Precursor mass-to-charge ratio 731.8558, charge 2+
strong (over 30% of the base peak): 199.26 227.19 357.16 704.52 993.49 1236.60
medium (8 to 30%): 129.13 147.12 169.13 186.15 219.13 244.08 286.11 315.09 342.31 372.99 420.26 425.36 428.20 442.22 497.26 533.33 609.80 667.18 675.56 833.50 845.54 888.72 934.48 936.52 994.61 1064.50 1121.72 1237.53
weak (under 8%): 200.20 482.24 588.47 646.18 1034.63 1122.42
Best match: ILDGAC(cam)EGNLC(cam)IK (confidence 0.99)
Elemental formula: C60H103N17O21S2
Calculated mass: 1461.6956 Da
Mass error: +1.0 ppm
Bond coverage: 10 of 12
Assigned peaks: 199.26 is a2, 704.52 is y6, 993.49 is y8, 1236.60 is y11, 227.19 is b2, 420.26 is y3, 1237.53 is y11 iso1, 147.12 is y1, 833.50 is y7, 533.33 is y4, 342.31 is b3, 1121.72 is y10, 497.26 is y8++, 1064.50 is y9, 994.61 is y8 iso1, 442.22 is a5, 675.56 is y12++, 129.13 is y1-H2O, 609.80 is y11-H2O++

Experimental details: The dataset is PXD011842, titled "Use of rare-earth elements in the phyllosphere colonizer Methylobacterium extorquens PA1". Organism of origin: Methylorubrum extorquens PA1. Conditions of this sample: strain: PA1; material: bacterial cells; setting: in planta (Arabidopsis thaliana phyllosphere). Enzyme: trypsin. MS2 spectra: HCD, acquired on Orbitrap Fusion. The fragment scans are low resolution (about ±0.5 m/z).